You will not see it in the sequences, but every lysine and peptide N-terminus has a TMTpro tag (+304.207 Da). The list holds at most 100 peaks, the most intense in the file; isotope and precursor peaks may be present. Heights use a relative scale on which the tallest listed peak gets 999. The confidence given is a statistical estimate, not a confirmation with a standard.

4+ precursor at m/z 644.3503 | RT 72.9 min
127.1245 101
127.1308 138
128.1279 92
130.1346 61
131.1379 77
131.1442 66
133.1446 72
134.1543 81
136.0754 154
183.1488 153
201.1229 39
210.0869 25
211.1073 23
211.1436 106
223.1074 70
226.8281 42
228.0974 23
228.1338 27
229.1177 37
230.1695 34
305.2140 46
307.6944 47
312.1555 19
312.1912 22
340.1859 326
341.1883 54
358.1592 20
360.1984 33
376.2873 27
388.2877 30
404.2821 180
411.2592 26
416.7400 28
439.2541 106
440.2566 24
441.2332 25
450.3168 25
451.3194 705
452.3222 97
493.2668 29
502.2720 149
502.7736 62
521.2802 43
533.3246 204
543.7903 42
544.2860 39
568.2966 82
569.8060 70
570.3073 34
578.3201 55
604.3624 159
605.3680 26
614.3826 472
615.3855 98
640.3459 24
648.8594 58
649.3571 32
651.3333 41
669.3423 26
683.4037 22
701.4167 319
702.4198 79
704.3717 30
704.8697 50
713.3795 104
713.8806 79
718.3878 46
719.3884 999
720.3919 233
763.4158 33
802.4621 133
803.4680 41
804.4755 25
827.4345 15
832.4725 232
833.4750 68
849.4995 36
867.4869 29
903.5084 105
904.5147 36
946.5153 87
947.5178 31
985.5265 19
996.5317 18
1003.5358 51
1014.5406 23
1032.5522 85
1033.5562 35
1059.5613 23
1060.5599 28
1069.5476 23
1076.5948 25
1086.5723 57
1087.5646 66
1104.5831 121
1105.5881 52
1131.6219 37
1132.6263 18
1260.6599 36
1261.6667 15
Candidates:
* VEADLNGTPIEVETTSYK | very high, 99%
Formula: C101[13C]14H186N22[15N]4O39 | Explained intensity: 82% | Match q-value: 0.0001
Identified fragments: 127.1245 reporter; 127.1308 reporter; 128.1279 reporter; 130.1346 reporter; 131.1379 reporter; 131.1442 reporter; 133.1446 reporter; 134.1543 reporter; 136.0754 Imm-Y; 183.1488 int PI-CO; 201.1229 int DL-CO; 211.1436 int PI; 228.1338 int LN; 229.1177 int DL; 305.2140 tag ion; 307.6944 y2++; 312.1912 int TPI; 340.1859 int PIE; 341.1883 int PIE iso1; 358.1592 int EVE; 376.2873 a1+; 404.2821 b1+; 439.2541 int PIEV; 440.2566 int PIEV iso1; 441.2332 int TPIE; 451.3194 y1+; 452.3222 y1+ iso1; 533.3246 b2+; 568.2966 int PIEVE; 604.3624 b3+; 605.3680 b3+ iso1; 614.3826 y2+; 615.3855 y2+ iso1; 669.3423 int PIEVET; 683.4037 y3-H2O+; 701.4167 y3+; 702.4198 y3+ iso1; 719.3884 b4+; 720.3919 b4+ iso1; 802.4621 y4+; 803.4680 y4+ iso1; 804.4755 a5+; 832.4725 b5+; 833.4750 b5+ iso1; 903.5084 y5+; 904.5147 y5+ iso1; 946.5153 b6+; 947.5178 b6+ iso1; 985.5265 b7-H2O+; 1003.5358 b7+; 1014.5406 y6-H2O+; 1032.5522 y6+; 1033.5562 y6+ iso1; 1076.5948 a8+; 1086.5723 b8-H2O+; 1087.5646 b8-NH3+; 1104.5831 b8+; 1105.5881 b8+ iso1; 1131.6219 y7+; 1132.6263 y7+ iso1; 1260.6599 y8+; 1261.6667 y8+ iso1

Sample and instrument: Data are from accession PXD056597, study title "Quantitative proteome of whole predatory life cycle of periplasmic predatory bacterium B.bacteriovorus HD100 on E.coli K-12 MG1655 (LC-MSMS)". Sample organism: Bdellovibrio bacteriovorus HD100. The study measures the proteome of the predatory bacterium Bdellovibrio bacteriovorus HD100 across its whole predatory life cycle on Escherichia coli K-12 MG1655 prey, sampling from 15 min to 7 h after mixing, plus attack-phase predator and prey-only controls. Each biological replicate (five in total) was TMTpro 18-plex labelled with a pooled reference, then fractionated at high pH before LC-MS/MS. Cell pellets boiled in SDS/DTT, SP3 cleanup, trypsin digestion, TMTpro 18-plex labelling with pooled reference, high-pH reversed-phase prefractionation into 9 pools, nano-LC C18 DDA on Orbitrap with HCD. Sample conditions: strain: HD100 and K-12 MG1655; material: cell pellet; genotype: wild type; medium: Ca/HEPES buffer. Protease: trypsin. Which instrument? Orbitrap Fusion Lumos.